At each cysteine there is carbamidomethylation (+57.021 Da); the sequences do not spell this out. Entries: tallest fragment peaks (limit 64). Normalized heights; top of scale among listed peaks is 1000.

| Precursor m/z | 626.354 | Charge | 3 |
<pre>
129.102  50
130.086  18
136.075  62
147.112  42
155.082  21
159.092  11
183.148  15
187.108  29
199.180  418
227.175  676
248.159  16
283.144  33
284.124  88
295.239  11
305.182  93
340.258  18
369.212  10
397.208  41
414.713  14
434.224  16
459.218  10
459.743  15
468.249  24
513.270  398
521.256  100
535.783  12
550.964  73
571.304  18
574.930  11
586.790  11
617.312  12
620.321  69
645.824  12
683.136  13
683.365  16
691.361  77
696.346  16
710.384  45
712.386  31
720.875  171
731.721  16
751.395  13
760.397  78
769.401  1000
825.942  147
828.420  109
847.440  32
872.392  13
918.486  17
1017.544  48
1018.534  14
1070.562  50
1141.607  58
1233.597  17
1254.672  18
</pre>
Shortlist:
1) LLLPGELAK[+114.0429]HAVSEGTK [near certain, 99%]
Formula: C83H141N23O26; Matched intensity: 88%; Backbone bonds with an ion: 14 of 16
Fragment assignments:
147.112 y1
248.159 y2
305.182 y3
434.224 y4
521.256 y5
620.321 y6
691.361 y7
828.420 y8
414.713 y8^2+
1070.562 y9
535.783 y9^2+
571.304 y10^2+
1254.672 y11
720.875 y13^2+
769.401 y14^2+
513.270 y14^3+
825.942 y15^2+
550.964 y15^3+
227.175 b2
340.258 b3
129.102 y1-18
130.086 y1-17
683.365 y12-18^2+
760.397 y14-18^2+
199.180 a2
155.082 internal PG
187.108 internal VS
284.124 internal PGE
397.208 internal LPGE
710.384 internal PGELAK[+114.0429]

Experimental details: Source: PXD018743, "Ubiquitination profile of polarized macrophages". The specimen is from Mus musculus. Sample details: material: macrophages; treatment: vehicle (PBS); extract: K-ε-GG ubiquitin remnant peptide enrichment. Cleavage enzyme: trypsin. How were the spectra acquired? On Q Exactive, using HCD.